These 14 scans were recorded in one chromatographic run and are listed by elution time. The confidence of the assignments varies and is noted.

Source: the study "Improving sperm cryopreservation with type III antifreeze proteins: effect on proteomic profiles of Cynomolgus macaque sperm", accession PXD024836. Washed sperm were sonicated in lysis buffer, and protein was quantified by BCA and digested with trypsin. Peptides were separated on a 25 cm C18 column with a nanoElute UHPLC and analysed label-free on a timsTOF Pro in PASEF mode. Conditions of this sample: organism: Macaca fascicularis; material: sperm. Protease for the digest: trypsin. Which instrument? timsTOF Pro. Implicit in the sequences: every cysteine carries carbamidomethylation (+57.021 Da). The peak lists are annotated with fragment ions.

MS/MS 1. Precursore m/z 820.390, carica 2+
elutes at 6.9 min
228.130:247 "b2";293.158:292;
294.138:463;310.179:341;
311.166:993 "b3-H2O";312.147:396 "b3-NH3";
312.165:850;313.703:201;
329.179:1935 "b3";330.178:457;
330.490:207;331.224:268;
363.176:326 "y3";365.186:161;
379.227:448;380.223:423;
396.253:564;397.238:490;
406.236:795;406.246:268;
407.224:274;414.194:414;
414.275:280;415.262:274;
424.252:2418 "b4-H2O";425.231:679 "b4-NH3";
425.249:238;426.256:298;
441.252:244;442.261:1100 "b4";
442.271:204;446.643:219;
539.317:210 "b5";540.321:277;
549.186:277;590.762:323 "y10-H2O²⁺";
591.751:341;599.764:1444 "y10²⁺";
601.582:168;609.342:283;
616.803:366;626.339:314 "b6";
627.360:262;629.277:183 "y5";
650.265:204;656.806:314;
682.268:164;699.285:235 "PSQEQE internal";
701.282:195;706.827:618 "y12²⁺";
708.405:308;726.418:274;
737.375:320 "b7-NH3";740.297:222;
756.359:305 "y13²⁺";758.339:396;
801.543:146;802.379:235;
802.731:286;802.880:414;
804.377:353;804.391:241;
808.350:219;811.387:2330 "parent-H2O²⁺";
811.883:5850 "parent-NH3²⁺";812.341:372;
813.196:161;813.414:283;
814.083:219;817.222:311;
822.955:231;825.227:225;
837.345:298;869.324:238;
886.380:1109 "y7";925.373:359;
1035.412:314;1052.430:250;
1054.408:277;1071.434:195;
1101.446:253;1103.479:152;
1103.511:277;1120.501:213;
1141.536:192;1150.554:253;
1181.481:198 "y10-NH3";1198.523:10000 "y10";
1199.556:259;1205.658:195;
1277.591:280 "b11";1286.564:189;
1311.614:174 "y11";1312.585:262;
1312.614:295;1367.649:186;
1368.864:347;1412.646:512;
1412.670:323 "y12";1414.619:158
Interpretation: QVTIPSQEQEHSQ[+0.9840]K
P(correct): 90%
Other possibilities: QVTIPSQEQ[+0.9840]EHSQK 5%
Too few site-determining ions to place the modification firmly.
Modified residues: deamidation on Q13; Monoisotopic mass: 1638.7849 Da; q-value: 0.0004

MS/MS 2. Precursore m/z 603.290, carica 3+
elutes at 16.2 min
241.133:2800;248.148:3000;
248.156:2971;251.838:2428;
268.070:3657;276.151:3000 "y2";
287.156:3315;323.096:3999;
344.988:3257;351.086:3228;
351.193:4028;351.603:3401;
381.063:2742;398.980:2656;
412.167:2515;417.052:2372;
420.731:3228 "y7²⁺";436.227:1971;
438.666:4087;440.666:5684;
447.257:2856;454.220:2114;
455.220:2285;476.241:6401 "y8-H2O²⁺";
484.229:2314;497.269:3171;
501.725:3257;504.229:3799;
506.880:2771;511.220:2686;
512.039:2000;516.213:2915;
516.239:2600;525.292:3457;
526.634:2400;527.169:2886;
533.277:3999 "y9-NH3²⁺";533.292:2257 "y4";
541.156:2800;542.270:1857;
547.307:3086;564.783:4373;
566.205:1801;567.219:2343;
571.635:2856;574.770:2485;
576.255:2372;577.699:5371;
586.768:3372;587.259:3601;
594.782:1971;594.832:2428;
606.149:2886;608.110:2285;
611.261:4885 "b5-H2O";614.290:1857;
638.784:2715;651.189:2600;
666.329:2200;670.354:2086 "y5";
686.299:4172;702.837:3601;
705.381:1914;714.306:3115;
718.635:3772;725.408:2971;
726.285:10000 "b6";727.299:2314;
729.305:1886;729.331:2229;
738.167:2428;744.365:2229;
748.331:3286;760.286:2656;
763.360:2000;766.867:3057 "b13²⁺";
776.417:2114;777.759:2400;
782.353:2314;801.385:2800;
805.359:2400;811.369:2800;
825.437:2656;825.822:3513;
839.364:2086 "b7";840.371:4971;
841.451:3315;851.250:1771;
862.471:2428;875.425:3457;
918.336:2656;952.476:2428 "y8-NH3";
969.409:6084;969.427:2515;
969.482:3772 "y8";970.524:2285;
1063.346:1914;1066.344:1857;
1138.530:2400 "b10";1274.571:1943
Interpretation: QEELED[-18.0106]LEAVHKEEK
P(correct): 30%
Other possibilities: QE[-18.0106]ELEDLEAVHKEEK 15%; QEELE[-18.0106]DLEAVHKEEK 15%; QEE[-18.0106]LEDLEAVHKEEK 15%
Too few site-determining ions to place the modification firmly.

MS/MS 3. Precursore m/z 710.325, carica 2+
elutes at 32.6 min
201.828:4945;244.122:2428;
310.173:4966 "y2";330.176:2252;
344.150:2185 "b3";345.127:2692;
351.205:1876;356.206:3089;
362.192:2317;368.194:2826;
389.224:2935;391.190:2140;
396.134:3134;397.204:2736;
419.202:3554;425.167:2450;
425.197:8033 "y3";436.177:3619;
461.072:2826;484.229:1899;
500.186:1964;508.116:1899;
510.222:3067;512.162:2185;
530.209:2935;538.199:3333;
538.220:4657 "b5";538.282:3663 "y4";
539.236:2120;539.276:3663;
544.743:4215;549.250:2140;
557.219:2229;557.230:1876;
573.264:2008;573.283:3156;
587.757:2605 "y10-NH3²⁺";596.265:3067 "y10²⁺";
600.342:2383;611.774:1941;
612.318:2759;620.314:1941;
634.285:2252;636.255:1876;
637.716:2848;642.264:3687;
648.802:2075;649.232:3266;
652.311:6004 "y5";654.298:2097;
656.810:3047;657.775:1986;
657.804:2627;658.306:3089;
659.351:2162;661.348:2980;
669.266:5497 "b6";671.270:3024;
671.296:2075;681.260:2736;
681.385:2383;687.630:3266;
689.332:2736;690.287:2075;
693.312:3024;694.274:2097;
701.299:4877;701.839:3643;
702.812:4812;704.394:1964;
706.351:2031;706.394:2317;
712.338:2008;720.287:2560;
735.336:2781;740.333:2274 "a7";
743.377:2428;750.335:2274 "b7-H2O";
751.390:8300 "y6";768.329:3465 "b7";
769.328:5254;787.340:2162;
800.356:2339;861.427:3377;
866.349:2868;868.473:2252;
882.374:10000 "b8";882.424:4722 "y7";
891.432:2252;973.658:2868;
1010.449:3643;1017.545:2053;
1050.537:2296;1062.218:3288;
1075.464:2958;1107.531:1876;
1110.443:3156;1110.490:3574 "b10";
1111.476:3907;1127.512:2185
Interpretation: DIDGHMVNLDKY
P(correct): 99%
Modified residues: none; Monoisotopic mass: 1418.6500 Da; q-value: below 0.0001; Termini: one end was not made by the enzyme

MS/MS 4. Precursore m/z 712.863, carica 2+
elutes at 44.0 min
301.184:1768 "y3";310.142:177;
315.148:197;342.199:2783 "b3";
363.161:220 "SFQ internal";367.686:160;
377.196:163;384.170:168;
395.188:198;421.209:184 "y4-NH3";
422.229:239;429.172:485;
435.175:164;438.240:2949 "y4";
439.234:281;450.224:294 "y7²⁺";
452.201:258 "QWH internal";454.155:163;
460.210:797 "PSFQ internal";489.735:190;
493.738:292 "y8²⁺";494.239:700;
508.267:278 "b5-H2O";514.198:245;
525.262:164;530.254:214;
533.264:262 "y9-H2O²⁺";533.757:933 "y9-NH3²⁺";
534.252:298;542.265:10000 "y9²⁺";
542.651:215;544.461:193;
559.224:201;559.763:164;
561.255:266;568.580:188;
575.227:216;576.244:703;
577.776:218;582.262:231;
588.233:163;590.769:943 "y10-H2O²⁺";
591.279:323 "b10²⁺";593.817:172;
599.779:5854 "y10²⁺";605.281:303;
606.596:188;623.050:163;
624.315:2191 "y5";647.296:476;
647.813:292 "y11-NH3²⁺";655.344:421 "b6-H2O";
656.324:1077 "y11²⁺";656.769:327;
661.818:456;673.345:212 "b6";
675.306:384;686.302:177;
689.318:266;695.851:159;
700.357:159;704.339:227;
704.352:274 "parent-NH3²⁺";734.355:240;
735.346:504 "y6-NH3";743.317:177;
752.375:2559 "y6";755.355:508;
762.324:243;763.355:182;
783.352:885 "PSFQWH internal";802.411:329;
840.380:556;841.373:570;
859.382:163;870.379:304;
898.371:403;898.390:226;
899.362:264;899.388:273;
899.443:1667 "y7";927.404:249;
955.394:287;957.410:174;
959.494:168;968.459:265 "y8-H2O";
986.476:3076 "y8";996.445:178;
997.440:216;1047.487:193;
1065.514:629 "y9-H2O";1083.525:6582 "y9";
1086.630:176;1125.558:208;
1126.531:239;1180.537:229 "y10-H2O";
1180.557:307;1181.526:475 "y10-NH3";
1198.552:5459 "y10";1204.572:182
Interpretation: LIDPSFQWHGPK
P(correct): 99%
Modified residues: none; Monoisotopic mass: 1423.7248 Da; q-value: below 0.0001; Termini: one end was not made by the enzyme

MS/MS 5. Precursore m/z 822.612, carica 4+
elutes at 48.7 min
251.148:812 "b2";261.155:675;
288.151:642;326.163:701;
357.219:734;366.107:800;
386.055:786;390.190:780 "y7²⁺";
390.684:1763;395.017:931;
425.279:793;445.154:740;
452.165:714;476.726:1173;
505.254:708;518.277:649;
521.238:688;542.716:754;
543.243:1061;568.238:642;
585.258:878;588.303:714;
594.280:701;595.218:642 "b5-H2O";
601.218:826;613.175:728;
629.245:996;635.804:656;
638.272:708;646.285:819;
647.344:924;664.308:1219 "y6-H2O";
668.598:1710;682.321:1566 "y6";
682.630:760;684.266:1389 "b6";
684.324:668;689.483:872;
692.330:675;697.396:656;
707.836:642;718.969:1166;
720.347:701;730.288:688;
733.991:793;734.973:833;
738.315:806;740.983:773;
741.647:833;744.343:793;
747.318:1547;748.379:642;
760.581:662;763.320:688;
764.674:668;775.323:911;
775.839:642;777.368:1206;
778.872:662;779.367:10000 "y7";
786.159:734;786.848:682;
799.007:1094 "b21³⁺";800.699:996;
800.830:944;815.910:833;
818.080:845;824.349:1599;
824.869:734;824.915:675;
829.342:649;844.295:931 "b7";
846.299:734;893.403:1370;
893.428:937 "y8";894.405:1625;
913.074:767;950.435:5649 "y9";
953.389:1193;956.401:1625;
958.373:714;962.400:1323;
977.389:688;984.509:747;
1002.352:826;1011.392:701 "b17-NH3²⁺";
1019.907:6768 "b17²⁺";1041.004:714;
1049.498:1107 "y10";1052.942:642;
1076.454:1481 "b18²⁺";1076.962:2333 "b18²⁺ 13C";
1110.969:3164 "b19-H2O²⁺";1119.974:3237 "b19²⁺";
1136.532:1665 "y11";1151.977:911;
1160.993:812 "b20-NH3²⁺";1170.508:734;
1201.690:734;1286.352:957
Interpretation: LHCN[+0.9840]SACLTNTIHCPEELSVGNPEGAFMK
P(correct): 75%
Other possibilities: LHCNSACLTN[+0.9840]TIHCPEELSVGNPEGAFMK 10%
Too few site-determining ions to place the modification firmly.

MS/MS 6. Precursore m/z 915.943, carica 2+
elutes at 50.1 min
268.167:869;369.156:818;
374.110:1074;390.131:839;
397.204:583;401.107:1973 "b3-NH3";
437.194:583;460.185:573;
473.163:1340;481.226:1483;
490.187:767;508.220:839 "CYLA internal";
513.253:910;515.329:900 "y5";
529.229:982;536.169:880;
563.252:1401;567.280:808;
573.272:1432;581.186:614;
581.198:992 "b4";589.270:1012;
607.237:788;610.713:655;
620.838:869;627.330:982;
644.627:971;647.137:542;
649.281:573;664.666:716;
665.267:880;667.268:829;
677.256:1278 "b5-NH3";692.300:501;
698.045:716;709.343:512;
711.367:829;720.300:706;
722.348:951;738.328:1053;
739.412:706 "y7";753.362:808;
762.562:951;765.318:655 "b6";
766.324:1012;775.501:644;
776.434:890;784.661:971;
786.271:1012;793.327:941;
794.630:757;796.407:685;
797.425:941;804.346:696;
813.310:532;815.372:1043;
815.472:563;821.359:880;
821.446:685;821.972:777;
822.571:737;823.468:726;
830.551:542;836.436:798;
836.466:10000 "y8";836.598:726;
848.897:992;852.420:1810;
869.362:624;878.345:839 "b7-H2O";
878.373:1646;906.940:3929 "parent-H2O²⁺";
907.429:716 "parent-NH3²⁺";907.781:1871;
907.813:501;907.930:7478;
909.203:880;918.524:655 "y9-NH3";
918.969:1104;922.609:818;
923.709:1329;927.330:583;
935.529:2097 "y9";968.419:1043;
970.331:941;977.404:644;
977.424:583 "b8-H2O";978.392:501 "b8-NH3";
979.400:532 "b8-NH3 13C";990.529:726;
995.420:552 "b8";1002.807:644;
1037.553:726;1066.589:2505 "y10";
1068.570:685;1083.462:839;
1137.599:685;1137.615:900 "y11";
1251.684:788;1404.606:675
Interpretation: QECYLAMVPSHAVVAR
P(correct): 90%
Modified residues: only the fixed ones; Monoisotopic mass: 1829.8917 Da; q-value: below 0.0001; Termini: one end was not made by the enzyme

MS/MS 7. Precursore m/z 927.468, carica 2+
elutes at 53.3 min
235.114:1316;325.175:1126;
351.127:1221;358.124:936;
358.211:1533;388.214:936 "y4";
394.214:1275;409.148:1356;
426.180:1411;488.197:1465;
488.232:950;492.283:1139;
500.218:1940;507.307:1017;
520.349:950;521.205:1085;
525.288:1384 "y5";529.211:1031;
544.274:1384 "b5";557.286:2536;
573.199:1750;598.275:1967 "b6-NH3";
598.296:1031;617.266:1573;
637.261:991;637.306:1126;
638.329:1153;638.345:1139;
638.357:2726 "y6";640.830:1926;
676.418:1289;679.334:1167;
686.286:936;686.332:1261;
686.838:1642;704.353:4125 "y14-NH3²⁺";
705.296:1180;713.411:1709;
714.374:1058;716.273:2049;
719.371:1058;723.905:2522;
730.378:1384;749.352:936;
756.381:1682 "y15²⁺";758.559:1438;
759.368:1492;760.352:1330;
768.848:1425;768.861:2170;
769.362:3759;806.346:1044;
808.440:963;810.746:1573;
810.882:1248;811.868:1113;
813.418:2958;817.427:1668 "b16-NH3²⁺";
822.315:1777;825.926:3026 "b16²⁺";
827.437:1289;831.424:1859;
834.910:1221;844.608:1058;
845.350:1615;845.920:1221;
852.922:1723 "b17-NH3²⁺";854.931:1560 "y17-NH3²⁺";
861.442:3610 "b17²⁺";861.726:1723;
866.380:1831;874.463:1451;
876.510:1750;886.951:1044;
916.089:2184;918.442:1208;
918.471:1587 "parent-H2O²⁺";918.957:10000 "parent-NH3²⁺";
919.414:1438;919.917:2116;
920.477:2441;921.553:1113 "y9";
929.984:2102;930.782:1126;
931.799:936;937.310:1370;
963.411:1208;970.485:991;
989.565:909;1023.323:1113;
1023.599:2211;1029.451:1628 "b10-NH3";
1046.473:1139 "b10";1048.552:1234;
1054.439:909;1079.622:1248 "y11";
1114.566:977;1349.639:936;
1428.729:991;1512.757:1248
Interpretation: QTISNACGTIGLIHAIAN
P(correct): 99%
Modified residues: only the fixed ones; Monoisotopic mass: 1852.9465 Da; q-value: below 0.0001; Termini: one end was not made by the enzyme

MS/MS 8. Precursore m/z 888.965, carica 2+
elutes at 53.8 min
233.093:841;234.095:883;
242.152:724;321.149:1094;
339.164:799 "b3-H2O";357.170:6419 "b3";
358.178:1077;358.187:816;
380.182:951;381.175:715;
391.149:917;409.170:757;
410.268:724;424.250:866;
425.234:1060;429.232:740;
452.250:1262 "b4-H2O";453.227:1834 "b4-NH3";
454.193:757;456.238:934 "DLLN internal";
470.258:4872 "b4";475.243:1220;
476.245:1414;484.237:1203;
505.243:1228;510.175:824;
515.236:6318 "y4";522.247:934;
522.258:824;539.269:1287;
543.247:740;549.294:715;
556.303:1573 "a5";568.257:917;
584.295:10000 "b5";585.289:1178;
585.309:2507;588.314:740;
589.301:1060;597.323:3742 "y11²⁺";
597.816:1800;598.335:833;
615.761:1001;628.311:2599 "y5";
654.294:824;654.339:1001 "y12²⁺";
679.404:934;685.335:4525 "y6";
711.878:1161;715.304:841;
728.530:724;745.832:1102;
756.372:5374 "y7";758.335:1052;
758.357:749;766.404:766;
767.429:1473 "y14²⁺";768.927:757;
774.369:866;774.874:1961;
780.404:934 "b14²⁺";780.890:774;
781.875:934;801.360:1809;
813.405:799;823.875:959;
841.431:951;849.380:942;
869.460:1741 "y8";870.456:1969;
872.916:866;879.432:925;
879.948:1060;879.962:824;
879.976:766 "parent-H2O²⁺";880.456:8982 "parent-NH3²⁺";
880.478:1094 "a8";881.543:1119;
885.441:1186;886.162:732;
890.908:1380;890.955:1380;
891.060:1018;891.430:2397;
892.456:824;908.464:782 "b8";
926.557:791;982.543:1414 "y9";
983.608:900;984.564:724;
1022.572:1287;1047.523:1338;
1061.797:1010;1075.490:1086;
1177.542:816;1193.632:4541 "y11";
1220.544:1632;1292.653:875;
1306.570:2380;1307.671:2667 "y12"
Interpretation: QDLLNPNLLAGIHCAK
P(correct): 99%
Modified residues: only the fixed ones; Monoisotopic mass: 1775.9352 Da; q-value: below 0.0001; Termini: one end was not made by the enzyme

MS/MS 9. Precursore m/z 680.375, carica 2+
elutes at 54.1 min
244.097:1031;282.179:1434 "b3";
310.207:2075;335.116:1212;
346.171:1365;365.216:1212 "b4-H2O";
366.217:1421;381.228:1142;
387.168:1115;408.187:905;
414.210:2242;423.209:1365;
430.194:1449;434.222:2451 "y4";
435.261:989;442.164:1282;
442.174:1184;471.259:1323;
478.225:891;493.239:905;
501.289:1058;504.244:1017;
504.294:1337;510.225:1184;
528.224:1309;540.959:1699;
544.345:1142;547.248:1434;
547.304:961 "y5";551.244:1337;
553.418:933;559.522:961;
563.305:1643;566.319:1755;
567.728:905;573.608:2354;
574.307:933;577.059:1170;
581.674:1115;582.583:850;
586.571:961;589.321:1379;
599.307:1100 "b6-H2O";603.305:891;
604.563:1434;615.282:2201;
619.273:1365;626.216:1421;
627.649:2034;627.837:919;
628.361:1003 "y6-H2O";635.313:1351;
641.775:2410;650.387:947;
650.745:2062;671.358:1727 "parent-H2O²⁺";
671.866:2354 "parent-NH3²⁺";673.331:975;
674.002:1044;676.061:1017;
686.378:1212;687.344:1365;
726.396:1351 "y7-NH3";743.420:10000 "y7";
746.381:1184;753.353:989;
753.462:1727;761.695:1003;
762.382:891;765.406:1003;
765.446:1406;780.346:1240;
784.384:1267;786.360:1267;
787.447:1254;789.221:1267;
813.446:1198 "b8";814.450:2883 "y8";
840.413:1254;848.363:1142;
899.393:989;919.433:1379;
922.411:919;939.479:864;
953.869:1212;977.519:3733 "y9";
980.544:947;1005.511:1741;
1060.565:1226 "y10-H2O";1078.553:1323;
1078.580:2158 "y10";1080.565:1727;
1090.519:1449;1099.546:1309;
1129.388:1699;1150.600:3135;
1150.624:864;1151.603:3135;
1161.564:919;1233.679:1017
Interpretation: PLATYAPVISAEK
P(correct): 70%

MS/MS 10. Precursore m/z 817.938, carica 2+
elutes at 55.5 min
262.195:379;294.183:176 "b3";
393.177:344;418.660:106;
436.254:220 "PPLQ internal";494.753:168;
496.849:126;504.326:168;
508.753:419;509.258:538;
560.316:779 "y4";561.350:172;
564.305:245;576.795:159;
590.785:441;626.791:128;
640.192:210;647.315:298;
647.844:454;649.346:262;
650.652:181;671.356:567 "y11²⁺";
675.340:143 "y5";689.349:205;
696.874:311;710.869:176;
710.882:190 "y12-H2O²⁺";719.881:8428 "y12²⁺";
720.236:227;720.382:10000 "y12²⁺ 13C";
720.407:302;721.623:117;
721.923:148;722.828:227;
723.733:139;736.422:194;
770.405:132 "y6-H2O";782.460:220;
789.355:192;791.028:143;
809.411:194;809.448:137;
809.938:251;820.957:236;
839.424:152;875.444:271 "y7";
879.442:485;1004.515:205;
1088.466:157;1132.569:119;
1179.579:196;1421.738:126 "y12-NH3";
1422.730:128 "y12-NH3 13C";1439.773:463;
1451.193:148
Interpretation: PVPPLQQSLDHYLK
P(correct): 65%

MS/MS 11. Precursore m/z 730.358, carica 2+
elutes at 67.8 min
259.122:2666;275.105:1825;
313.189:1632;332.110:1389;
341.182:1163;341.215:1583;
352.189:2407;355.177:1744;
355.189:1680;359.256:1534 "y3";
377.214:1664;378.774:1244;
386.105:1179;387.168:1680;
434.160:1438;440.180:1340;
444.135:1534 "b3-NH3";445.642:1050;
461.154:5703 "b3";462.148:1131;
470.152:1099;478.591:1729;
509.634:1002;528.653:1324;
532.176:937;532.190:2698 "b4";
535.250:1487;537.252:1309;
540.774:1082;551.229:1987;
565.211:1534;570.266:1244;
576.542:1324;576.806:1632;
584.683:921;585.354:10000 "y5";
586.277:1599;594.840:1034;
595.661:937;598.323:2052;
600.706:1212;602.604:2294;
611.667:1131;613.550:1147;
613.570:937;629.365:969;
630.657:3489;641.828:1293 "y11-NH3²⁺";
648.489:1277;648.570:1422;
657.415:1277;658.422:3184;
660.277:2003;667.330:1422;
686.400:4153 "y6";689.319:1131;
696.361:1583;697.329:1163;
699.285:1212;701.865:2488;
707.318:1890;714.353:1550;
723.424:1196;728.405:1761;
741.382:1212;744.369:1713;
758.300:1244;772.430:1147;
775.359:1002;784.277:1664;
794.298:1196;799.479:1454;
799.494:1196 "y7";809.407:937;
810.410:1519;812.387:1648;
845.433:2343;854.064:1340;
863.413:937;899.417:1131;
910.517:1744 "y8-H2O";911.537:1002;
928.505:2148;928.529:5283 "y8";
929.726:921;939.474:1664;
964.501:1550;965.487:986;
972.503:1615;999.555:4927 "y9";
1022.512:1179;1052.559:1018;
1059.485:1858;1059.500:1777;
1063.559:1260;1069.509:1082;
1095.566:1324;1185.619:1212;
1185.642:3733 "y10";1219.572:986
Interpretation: CNWAELTPEVLK
P(correct): 99%
Modified residues: only the fixed ones; Monoisotopic mass: 1458.7177 Da; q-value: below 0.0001; Termini: one end was not made by the enzyme

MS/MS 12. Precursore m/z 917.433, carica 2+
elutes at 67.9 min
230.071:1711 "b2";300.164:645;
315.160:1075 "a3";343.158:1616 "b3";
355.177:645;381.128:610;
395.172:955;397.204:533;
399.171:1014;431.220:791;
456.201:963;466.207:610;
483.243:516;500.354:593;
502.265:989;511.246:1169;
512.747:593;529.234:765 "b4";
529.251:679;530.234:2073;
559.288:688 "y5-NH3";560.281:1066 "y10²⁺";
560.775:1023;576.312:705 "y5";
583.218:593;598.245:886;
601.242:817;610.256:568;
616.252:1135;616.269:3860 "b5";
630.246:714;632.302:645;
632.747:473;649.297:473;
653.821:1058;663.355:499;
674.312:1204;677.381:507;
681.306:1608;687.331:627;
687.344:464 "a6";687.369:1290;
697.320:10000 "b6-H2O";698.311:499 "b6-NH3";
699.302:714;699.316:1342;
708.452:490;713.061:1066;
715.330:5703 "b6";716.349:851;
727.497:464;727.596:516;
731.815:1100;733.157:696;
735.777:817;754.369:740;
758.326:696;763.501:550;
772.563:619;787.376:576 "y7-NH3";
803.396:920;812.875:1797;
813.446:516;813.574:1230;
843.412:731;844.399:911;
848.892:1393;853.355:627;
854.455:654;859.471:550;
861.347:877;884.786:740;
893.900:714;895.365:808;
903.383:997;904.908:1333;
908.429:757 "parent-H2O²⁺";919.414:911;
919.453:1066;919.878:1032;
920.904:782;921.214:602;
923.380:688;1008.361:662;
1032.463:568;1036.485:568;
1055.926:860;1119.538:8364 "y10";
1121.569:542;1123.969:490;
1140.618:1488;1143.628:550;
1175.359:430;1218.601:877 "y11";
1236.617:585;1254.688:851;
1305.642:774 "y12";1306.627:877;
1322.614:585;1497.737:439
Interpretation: NN[+0.9840]IWSVPMSEVSQVSR
P(correct): 30%
Other possibilities: N[+0.9840]NIWSVPMSEVSQVSR 30%
Too few site-determining ions to place the modification firmly.

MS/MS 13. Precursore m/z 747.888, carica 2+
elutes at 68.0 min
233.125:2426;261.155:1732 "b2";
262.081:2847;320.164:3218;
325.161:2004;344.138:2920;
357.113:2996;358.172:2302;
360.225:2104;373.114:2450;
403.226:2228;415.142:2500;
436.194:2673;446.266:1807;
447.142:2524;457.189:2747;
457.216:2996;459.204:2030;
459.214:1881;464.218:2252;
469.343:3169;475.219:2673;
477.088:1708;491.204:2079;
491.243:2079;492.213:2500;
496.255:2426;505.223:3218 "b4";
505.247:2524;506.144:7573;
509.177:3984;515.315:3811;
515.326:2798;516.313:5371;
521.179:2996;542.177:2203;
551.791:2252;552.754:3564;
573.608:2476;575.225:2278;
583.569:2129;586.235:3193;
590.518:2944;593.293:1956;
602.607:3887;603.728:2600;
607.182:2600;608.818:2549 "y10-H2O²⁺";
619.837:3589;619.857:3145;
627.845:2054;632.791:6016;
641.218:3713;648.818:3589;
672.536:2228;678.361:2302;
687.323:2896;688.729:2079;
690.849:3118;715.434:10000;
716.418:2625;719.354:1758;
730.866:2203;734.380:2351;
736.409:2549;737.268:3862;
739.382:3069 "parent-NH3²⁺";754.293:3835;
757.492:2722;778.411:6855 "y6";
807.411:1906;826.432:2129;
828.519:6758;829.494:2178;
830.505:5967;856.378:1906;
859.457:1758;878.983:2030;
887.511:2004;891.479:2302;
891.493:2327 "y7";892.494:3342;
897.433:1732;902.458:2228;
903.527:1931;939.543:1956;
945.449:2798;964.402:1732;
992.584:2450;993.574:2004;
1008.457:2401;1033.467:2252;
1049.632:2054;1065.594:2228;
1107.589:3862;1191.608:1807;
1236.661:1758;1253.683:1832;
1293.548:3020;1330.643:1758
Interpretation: FLEDVITEMVKK[+43.0058]
P(correct): 25%
Other possibilities: FLEDVITEMVK[+43.0058]K 10%
Too few site-determining ions to place the modification firmly.

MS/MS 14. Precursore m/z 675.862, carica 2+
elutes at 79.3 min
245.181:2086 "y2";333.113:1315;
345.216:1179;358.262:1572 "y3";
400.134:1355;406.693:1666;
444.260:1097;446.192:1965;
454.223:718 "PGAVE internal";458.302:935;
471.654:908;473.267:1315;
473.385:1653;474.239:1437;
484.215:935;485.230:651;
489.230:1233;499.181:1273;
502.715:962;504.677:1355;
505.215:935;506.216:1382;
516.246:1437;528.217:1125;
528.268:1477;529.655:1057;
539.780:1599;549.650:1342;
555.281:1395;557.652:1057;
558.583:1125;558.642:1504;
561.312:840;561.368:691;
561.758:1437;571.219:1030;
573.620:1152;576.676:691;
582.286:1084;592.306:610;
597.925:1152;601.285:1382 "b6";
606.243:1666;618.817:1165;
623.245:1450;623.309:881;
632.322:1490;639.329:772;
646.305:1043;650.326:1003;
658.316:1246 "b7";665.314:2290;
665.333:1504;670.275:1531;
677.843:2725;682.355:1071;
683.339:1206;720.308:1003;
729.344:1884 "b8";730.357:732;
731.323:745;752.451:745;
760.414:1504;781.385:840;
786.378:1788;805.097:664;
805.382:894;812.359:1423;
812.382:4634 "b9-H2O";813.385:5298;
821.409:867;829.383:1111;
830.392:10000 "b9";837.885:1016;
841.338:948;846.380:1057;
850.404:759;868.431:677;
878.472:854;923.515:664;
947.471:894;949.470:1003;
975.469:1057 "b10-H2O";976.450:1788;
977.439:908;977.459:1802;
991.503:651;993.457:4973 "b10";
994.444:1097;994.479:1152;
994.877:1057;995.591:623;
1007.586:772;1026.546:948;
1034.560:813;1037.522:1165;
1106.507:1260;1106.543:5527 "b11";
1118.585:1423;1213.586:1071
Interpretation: FPGAVEGATYILL
P(correct): 65%